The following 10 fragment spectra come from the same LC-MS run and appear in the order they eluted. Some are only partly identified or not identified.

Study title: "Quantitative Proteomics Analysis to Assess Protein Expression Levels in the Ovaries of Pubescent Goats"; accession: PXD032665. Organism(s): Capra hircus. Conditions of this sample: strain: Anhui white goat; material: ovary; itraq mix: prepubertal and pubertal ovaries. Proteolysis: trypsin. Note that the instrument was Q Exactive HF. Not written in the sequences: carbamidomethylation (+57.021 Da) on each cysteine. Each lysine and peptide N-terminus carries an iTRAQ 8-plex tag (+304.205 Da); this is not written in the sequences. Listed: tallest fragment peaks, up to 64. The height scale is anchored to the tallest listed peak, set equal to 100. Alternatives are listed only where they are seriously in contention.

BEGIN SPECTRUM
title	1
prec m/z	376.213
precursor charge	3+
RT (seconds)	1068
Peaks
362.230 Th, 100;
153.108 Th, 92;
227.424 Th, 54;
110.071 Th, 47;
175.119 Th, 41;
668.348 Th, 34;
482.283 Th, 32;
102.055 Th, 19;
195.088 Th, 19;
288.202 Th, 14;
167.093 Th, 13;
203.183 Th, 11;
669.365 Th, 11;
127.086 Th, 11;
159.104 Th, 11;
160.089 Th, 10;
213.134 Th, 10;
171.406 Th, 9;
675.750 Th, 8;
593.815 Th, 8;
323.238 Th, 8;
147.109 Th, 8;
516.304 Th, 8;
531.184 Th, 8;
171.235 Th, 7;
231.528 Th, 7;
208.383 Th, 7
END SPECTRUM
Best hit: GPGEGHLR (98%)
Fragment matches: {"102.055": "E immonium", "110.071": "H immonium", "167.093": "int(GH-CO)", "175.119": "y1+", "195.088": "int(GH)", "213.134": "y3++", "288.202": "y2+", "362.230": "b1+", "482.283": "y4+", "516.304": "b3+", "668.348": "y6+"}

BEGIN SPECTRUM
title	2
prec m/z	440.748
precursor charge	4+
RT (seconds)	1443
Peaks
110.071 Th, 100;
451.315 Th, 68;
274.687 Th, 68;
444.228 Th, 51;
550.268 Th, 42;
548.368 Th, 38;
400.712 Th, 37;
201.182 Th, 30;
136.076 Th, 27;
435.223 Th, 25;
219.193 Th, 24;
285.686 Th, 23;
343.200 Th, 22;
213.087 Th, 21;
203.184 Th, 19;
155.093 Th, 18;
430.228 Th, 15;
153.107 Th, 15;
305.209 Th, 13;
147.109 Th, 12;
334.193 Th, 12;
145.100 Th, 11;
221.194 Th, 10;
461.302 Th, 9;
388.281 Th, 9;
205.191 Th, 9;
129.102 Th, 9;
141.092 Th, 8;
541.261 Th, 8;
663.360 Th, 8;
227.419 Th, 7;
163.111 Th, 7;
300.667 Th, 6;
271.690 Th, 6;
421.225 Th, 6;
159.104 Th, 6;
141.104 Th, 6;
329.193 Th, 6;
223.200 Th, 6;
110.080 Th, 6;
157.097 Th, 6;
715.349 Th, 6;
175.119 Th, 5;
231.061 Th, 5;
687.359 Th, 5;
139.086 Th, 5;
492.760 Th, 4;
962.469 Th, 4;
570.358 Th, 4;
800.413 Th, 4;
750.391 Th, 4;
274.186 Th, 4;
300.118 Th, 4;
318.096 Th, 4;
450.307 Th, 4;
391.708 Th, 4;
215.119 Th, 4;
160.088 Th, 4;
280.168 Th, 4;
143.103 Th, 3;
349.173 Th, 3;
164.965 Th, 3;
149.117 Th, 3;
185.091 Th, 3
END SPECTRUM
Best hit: unknown

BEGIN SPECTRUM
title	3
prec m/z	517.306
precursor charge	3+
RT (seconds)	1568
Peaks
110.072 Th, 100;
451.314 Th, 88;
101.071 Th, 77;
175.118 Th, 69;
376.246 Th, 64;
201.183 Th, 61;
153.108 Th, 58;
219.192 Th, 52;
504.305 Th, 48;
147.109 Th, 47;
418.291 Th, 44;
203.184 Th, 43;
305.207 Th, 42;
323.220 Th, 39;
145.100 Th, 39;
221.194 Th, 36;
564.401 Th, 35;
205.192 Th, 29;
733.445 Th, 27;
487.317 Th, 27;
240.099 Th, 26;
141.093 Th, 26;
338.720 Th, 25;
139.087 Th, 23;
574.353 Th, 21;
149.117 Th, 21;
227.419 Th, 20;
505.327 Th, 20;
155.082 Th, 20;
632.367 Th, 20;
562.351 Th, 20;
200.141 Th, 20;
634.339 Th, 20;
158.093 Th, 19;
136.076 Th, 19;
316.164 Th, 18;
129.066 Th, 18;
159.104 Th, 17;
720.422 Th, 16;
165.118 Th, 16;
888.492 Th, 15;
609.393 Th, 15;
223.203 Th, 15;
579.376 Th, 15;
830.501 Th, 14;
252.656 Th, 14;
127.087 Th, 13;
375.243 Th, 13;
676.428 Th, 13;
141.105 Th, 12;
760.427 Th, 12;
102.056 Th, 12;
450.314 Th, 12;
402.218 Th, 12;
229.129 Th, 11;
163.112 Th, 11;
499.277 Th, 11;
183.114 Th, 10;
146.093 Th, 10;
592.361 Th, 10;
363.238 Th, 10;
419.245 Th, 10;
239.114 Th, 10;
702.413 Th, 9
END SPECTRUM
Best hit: ISSQPGPQK (99%)
Fragment matches: {"101.071": "Q immonium", "338.720": "y3++", "418.291": "b1+", "451.314": "y1+", "487.317": "b2-H2O+", "505.327": "b2+", "562.351": "y2-NH3+", "574.353": "b3-H2O+", "579.376": "y2+", "592.361": "b3+", "676.428": "y3+", "702.413": "b4-H2O+", "720.422": "b4+", "733.445": "y4+", "830.501": "y5+"}

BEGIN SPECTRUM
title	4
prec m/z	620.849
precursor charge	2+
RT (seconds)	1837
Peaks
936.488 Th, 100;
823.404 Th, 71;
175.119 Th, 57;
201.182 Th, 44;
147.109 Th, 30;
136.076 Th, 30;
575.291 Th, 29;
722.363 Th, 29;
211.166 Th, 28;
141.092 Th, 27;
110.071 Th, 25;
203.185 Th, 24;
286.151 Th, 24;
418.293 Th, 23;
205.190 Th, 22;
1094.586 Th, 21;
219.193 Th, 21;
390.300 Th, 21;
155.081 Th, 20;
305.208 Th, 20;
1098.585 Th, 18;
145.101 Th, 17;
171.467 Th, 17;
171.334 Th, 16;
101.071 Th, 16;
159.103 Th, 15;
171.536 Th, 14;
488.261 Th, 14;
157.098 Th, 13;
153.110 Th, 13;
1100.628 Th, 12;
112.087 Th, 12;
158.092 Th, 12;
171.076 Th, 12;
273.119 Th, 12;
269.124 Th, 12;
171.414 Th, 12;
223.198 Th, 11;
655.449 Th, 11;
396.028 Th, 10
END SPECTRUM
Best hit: ITFSGQQR (85%)
Fragment matches: {"101.071": "Q immonium", "112.087": "R-NH3 immonium", "158.092": "y1-NH3+", "175.119": "y1+", "273.119": "int(SGQ)", "286.151": "y2-NH3+", "390.300": "a1+", "418.293": "b1+", "488.261": "y4+", "575.291": "y5+", "722.363": "y6+", "823.404": "y7+"}

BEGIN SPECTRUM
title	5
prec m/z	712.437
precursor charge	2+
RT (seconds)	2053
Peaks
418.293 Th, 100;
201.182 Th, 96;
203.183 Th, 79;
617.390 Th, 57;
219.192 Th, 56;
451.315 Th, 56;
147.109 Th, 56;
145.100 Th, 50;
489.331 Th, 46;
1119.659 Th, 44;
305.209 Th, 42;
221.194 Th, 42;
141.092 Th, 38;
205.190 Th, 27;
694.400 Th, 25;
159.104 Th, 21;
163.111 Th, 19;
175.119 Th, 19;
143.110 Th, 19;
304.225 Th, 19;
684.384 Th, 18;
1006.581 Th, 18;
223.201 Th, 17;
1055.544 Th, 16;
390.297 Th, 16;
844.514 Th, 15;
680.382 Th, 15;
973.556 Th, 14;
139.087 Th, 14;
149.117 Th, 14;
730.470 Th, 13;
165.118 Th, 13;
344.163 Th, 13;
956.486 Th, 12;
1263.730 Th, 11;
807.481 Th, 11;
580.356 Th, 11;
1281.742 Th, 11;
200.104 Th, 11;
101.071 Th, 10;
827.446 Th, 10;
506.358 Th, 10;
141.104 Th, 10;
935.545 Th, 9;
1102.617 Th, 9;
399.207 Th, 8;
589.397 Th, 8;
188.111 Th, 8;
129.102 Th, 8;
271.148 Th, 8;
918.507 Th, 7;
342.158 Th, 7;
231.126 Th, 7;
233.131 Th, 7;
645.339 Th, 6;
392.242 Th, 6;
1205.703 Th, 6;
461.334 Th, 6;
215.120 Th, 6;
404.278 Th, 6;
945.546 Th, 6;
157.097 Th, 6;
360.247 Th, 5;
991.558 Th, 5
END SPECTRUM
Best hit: LAQLNEK (90%)
Fragment matches: {"101.071": "Q immonium", "305.209": "intact tag", "390.297": "a1+", "418.293": "b1+", "451.315": "y1+", "461.334": "a2+", "489.331": "b2+", "580.356": "y2+", "589.397": "a3+", "617.390": "b3+", "694.400": "y3+", "730.470": "b4+", "807.481": "y4+", "844.514": "b5+", "918.507": "y5-NH3+", "935.545": "y5+", "973.556": "b6+", "1006.581": "y6+"}

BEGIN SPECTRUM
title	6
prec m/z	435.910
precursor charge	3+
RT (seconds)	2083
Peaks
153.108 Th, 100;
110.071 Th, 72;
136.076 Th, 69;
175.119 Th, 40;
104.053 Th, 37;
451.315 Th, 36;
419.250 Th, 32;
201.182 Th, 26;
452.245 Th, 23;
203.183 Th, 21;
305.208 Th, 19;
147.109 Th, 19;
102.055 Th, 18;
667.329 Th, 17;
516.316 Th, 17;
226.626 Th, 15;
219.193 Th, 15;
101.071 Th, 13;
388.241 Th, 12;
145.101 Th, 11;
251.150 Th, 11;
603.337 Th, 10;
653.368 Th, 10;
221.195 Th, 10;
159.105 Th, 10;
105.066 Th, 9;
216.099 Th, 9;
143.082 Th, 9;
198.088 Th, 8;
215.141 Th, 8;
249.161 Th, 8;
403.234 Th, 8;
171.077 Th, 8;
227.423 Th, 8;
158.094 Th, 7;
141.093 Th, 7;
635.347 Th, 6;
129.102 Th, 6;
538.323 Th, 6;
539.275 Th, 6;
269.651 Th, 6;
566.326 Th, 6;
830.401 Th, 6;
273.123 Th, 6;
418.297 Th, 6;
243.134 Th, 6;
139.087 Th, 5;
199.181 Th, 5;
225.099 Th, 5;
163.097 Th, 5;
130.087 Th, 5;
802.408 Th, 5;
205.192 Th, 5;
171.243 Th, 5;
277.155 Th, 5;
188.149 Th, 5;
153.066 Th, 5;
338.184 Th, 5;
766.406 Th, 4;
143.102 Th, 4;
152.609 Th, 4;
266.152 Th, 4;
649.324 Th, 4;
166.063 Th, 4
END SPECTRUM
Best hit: NFSHLIDR (75%)
Fragment matches: {"110.071": "H immonium", "158.094": "y1-NH3+", "175.119": "y1+", "273.123": "y2-NH3+", "338.184": "int(SHL)", "403.234": "y3+", "419.250": "b1+", "452.245": "b5++", "516.316": "y4+", "538.323": "a2+", "566.326": "b2+", "635.347": "b3-H2O+", "653.368": "b3+"}

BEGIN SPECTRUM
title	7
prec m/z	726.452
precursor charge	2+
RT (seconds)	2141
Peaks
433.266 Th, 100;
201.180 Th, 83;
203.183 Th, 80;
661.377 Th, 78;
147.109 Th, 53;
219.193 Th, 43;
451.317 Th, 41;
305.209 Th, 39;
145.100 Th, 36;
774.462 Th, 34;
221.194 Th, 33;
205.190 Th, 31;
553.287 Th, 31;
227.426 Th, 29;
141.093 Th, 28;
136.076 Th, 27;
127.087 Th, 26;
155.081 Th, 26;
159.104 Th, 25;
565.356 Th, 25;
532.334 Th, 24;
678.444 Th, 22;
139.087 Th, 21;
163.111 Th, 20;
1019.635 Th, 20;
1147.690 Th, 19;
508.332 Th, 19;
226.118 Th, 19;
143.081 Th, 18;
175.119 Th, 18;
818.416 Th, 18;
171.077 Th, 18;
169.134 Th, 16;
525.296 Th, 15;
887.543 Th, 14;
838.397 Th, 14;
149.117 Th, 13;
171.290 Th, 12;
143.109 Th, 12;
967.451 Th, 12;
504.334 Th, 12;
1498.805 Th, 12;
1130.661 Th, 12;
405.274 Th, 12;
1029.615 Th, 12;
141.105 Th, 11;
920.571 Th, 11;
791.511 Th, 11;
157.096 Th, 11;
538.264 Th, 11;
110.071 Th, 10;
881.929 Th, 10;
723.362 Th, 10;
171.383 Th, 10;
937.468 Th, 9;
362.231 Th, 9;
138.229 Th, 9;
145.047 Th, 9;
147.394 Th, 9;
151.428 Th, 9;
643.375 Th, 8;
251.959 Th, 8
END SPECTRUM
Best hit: QVEILNK (85%)
Fragment matches: {"305.209": "intact tag", "405.274": "a1+", "433.266": "b1+", "451.317": "y1+", "504.334": "a2+", "532.334": "b2+", "565.356": "y2+", "643.375": "b3-H2O+", "661.377": "b3+", "678.444": "y3+", "774.462": "b4+", "791.511": "y4+", "887.543": "b5+", "920.571": "y5+", "1019.635": "y6+"}

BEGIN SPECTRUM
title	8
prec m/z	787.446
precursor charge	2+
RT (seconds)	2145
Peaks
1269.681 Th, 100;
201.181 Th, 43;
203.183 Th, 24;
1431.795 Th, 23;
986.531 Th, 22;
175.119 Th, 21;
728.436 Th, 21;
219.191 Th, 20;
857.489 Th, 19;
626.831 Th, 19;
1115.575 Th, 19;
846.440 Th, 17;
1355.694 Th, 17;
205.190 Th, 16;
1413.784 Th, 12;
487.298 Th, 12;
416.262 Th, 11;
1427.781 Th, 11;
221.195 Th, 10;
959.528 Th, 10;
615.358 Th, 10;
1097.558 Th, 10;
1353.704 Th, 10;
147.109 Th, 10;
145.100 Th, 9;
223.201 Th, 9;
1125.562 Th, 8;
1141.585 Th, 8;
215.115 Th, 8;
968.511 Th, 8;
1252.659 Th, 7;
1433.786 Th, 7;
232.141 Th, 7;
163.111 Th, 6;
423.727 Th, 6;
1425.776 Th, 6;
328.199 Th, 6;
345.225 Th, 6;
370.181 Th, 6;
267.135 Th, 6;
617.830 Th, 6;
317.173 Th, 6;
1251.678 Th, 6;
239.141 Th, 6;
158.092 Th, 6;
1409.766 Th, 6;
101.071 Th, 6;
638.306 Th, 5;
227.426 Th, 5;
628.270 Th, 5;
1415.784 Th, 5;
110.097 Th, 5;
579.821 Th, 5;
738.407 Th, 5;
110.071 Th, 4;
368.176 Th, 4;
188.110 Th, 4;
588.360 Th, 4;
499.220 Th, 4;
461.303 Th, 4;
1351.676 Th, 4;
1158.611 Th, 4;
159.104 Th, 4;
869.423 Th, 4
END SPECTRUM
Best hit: no reliable match

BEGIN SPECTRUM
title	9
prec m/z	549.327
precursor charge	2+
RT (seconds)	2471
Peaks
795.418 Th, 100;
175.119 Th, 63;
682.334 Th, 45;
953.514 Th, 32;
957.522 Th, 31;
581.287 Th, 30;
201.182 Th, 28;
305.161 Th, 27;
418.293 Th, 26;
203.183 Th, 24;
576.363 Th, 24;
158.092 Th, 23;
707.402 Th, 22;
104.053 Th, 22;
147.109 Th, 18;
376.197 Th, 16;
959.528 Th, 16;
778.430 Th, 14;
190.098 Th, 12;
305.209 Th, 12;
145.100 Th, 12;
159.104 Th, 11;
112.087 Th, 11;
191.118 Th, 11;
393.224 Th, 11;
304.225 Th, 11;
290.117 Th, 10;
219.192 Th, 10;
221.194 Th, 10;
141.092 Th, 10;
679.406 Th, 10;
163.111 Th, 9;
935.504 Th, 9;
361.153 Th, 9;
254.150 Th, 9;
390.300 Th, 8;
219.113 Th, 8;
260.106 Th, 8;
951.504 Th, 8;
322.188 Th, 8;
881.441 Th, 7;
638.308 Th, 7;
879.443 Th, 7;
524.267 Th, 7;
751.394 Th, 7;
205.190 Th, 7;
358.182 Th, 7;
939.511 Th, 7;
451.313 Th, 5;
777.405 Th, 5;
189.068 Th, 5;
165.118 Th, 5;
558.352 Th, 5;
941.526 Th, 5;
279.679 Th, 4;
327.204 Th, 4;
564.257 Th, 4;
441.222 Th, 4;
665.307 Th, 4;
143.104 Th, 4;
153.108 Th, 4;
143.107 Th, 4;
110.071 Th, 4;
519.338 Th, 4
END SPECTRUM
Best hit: no confident match

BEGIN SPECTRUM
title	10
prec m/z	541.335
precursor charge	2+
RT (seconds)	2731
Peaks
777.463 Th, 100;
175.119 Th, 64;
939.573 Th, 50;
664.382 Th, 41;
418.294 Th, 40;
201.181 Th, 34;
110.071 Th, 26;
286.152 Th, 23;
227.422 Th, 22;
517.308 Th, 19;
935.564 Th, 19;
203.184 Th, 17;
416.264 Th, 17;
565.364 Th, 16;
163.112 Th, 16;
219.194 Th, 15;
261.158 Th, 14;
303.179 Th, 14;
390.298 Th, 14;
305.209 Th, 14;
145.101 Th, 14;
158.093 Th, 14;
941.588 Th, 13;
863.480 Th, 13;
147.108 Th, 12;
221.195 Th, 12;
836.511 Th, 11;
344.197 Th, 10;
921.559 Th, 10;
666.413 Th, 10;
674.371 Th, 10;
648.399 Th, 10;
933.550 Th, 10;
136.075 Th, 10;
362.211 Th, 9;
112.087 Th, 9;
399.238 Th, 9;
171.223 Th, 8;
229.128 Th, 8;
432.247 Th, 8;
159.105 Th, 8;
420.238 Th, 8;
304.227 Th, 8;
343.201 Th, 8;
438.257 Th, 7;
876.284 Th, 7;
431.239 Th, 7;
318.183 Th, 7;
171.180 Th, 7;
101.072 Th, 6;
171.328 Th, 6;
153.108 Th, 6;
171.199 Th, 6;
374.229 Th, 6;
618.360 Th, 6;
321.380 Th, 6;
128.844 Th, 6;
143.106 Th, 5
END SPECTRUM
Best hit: LFTLGAR (90%)
Fragment matches: {"112.087": "R-NH3 immonium", "158.093": "y1-NH3+", "175.119": "y1+", "229.128": "y2-NH3+", "286.152": "y3-NH3+", "303.179": "y3+", "390.298": "a1+", "399.238": "y4-NH3+", "416.264": "y4+", "418.294": "b1+", "517.308": "y5+", "565.364": "b2+", "648.399": "b3-H2O+", "664.382": "y6+", "666.413": "b3+", "836.511": "b5+"}